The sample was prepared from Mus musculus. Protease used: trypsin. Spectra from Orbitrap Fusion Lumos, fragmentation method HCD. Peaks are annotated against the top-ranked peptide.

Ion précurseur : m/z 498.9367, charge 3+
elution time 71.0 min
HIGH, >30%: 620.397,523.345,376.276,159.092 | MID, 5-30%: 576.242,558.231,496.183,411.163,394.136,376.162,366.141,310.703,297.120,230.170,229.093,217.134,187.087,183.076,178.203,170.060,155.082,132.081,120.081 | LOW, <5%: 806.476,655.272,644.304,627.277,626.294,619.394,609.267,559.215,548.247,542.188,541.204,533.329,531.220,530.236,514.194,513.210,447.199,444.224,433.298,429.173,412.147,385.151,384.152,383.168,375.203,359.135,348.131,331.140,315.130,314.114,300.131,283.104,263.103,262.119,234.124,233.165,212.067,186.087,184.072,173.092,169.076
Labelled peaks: {"y1": 376.276, "y2": 523.345, "y3": 620.397, "y3 2+": 310.703, "y4": 806.476, "b3": 315.130, "b4": 429.173, "b5": 576.242, "b2-H2O": 183.076, "b3-H2O": 297.120, "b4-H2O": 411.163, "b4-NH3": 412.147, "b5-H2O": 558.231, "b5-NH3": 559.215, "a2": 173.092, "a5": 548.247, "internal AN": 186.087, "internal NN": 229.093, "internal NF-CO": 234.124, "internal NF": 262.119, "internal ANN": 300.131, "internal NFL": 375.203, "internal NNF": 376.162, "internal ANNF": 447.199, "imm F": 120.081, "imm W": 159.092, "whole tag": 230.170}
Peptide call: EANNFLWPFK(tmt) 0.99
Elemental formula: C70[13C]4H104N15[15N]O17; Theoretical neutral mass: 1493.7870 Da; Precursor mass error: +0.9 ppm; Matched intensity: 76%; Bonds covered: 7 of 9; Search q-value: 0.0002; Source protein: Large ribosomal subunit protein uL30 (Rpl7, P14148); Protein's organism: Mus musculus